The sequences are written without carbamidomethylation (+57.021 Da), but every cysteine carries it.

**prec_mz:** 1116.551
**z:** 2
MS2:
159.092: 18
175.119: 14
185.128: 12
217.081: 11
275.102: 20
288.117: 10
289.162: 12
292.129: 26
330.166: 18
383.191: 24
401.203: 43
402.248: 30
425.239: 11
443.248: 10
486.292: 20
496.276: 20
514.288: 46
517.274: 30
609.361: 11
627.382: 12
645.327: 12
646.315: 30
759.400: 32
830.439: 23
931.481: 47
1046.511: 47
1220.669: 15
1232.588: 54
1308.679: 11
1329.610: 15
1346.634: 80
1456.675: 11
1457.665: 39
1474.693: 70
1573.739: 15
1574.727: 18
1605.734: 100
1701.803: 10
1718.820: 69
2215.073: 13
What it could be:
1) LASEILMQNWDTALEDLNR: 0.99
Chemical formula: C96H154N26O33S
Calculated mass: 2231.0892 Da
Matched intensity: 86%
Precursor neutral mass: 2231.087 Da
What each peak is: 159.092 is W immonium; 175.119 is y1; 185.128 is b2; 217.081 is int(SE); 288.117 is int(ASE); 289.162 is y2; 330.166 is int(SEI); 383.191 is b4-H2O; 401.203 is b4; 402.248 is y3; 443.248 is int(SEIL); 486.292 is a5; 496.276 is b5-H2O; 514.288 is b5; 517.274 is y4; 609.361 is b6-H2O; 646.315 is y5; 759.400 is y6; 830.439 is y7; 931.481 is y8; 1046.511 is y9; 1232.588 is y10; 1329.610 is y11-NH3; 1346.634 is y11; 1456.675 is b13-NH3; 1457.665 is y12-NH3; 1474.693 is y12; 1605.734 is y13; 1701.803 is y14-NH3; 1718.820 is y14

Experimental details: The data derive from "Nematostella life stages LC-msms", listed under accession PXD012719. The sample material stems from Nematostella vectensis. Digestion: trypsin. The spectra were recorded on Q Exactive. Peaks come from MaxQuant's processed lists, in which most multiply charged fragments are given as 1+.